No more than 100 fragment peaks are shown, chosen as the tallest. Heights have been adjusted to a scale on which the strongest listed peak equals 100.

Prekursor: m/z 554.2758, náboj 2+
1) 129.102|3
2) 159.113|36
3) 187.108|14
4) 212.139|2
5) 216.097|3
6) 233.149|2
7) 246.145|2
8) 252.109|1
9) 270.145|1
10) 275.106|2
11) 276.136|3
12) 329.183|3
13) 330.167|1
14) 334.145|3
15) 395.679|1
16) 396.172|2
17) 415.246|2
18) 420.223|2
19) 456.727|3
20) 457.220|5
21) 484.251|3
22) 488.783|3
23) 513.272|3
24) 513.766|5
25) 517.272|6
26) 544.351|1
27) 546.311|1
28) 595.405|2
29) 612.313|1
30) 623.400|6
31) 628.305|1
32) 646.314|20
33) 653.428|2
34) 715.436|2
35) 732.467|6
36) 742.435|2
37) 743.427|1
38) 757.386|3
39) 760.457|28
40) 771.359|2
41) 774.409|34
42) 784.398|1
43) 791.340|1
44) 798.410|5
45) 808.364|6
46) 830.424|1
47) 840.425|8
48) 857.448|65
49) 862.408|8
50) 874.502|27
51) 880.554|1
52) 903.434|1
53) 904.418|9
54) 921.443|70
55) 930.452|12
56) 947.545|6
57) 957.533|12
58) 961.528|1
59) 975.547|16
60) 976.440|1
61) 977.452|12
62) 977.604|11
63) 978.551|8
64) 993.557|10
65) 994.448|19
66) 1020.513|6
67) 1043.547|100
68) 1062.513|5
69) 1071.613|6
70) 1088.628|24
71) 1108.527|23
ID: SVM[+15.9949]KERDNL - secure, 99%
PTMs: oxidation on M3; Calculated monoisotopic mass: 1106.5390 Da; Share of listed intensity explained: 41%; Cleavages seen: 6 of 8; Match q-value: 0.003; From protein: Centromere-associated protein E (CENPE, Q02224); Position in protein: 1886-1894; Organism: Homo sapiens; Observed mass: 1106.537 Da; Order not shown by the fragments: R6-D7, N8-L9
Assignments: 159.113: a2, 187.108: b2, 246.145: y2, 270.145: b3-CH4SO, 334.145: b3, 517.272: y4, 628.305: y5-H2O, 646.314: y5, 757.386: y6-NH3, 774.409: y6, 798.410: b7-CH4SO, 857.448: y7-CH4SO, 862.408: b7, 903.434: y7-H2O, 904.418: y7-NH3, 921.443: y7, 1020.513: y8

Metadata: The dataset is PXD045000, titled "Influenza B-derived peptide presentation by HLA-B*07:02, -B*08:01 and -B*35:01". The sample analysed here came from Homo sapiens. The sample: strain: C1R.B*07:02; material: B-lymphoblastoid cells; genotype: transfected with HLA-B*07:02; treatment: uninfected; extract: HLA class I peptides immunopurified with W6/32 antibody; fraction: pool 9. A protease was not used on the sample before the peptides were measured. Which instrument? Q Exactive.